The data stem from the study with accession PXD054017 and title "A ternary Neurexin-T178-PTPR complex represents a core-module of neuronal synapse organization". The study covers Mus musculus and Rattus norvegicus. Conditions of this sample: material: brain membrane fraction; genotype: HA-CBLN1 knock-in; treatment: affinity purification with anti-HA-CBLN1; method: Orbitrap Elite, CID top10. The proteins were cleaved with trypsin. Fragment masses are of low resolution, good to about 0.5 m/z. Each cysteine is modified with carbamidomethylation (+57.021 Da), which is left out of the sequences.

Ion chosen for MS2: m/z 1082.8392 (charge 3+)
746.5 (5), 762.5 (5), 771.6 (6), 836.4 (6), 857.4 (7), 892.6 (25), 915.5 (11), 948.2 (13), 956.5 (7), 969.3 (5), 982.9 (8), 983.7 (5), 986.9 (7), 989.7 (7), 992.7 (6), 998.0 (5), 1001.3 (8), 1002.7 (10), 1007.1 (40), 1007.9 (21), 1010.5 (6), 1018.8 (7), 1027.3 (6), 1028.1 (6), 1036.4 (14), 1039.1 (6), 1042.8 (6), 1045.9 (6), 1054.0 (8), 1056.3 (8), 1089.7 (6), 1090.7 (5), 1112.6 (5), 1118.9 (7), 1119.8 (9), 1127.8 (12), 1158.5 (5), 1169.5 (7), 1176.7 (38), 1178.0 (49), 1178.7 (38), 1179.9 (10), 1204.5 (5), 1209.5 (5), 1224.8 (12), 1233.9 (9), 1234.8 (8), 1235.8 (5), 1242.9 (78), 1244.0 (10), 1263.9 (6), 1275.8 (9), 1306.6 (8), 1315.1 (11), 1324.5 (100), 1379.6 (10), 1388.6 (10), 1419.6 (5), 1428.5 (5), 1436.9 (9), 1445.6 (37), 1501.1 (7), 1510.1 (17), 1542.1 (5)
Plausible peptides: {"DIENQYETQITQIEHEVSSSGQEVQS[Dehydrated]SAK": "very weak", "DIENQYETQITQIEHEVSSSGQEVQSS[Dehydrated]AK": "very weak", "DIENQYETQITQIEHEVSSSGQE[Dehydrated]VQSSAK": "very weak", "DIENQYETQITQIEHEVSSS[Dehydrated]GQEVQSSAK": "very weak"}
Measured neutral mass: 3245.496 Da
Ions assigned, assuming the first:
915.5 → y9
1002.7 → y10
1089.7 → y11
1176.7 → y12
1275.8 → y13
771.6 → y15 2+
956.5 → y18 2+
1007.1 → y19 2+
1127.8 → y21 2+
1178.0 → y22 2+
1242.9 → y23 2+
1324.5 → y24 2+
1388.6 → y25 2+
1445.6 → y26 2+
1510.1 → y27 2+
1036.4 → b17 2+
1233.9 → y23-H2O 2+
892.6 → y17 2+ or b7
1090.7 → y11 isotope